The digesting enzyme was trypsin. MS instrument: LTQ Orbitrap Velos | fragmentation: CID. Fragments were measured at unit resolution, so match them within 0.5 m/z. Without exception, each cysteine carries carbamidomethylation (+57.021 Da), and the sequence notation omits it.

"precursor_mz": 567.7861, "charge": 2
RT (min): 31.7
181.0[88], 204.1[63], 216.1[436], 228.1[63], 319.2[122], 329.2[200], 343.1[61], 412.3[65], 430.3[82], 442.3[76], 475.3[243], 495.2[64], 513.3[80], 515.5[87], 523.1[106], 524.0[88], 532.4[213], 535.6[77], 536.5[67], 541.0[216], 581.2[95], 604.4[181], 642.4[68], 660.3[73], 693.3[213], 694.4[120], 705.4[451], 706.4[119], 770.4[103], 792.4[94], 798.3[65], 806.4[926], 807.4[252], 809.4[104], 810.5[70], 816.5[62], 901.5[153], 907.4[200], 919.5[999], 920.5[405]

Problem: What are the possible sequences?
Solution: SQLTTEGVDGK
Probability correct: 99%

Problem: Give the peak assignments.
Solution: y2 (204.1); b2 (216.1); y3 (319.2); b3 (329.2); b4-H2O (412.3); b4 (430.3); y5 (475.3); b5-H2O (513.3); y6 (604.4); b6-H2O (642.4); b6 (660.3); y7 (705.4); y7 isotope (706.4); b8-H2O (798.3); y8 (806.4); y8 isotope (807.4); b8 (816.5); y9-H2O (901.5); y9 (919.5); y9 isotope (920.5)

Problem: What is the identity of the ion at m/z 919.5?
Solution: m/z 919.5: y9, the last 9 residues (LTTEGVDGK), charge 1+.

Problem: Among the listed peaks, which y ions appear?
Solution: y2, y3, y5, y6, y7, y8 and y9.

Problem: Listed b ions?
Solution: b2, b3, b4, b6 and b8.